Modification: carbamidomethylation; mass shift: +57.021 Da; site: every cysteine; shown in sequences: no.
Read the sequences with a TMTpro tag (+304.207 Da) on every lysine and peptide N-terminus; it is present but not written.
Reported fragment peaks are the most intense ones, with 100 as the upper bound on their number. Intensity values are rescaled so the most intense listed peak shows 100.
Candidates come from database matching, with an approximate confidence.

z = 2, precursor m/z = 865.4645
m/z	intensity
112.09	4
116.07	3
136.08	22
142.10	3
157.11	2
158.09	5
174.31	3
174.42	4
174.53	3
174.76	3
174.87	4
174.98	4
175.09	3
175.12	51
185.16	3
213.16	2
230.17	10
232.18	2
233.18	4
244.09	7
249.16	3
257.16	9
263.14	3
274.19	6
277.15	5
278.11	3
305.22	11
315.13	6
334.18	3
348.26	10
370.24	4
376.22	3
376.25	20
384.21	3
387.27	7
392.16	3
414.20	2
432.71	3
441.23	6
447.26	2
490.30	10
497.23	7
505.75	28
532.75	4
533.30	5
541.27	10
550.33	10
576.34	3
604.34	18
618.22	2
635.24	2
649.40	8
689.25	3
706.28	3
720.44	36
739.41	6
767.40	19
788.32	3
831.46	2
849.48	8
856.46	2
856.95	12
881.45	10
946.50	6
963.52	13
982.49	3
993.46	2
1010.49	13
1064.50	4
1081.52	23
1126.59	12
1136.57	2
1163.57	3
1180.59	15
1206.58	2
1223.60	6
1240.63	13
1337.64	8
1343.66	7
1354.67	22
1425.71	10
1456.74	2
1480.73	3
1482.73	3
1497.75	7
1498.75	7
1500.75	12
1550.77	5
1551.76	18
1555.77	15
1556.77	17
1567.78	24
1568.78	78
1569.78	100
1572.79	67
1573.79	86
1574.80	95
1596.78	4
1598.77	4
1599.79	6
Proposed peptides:
* ANNYNEAVYLVR - 99%
Calculated monoisotopic mass: 1728.9120 Da
Precursor error: +1.4 ppm
Matched intensity: 40%
Backbone bonds with an ion: 11 of 11
Precursor neutral mass: 1728.914 Da
Order not fixed by the main ion series: none
Fragment annotation:
175.12,y1
720.44,y6
1081.52,b7
1354.67,y11
136.08,immonium Y
376.25,b1
767.40,b4
604.34,b3
1180.59,b8
1240.63,y10
1010.49,b6
963.52,y8
856.95,precursor-NH3++
1126.59,y9
305.22,intact tag
490.30,b2
550.33,y4
348.26,a1
881.45,b5
257.16,y2-NH3
649.40,y5
849.48,y7
1337.64,y11-NH3
387.27,y3
1343.66,b9
739.41,a4
1223.60,y10-NH3
274.19,y2
946.50,y8-NH3
315.13,internal-NEA
158.09,y1-NH3
533.30,y4-NH3
370.24,y3-NH3
1064.50,b7-NH3
112.09,immonium R-NH3
334.18,internal-AVY
1163.57,b8-NH3
376.22,internal-VYL
576.34,a3
392.16,internal-NNY
982.49,a6
856.46,precursor-H2O++
993.46,b6-NH3
831.46,y7-H2O
1456.74,b10
157.11,y1-H2O
414.20,internal-NEAV
447.26,internal-AVYL

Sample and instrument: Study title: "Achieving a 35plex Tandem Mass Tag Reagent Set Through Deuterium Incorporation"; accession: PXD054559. The sample was prepared from Homo sapiens. Experimental condition: material: cells. Digestion: trypsin. Fragmentation | HCD.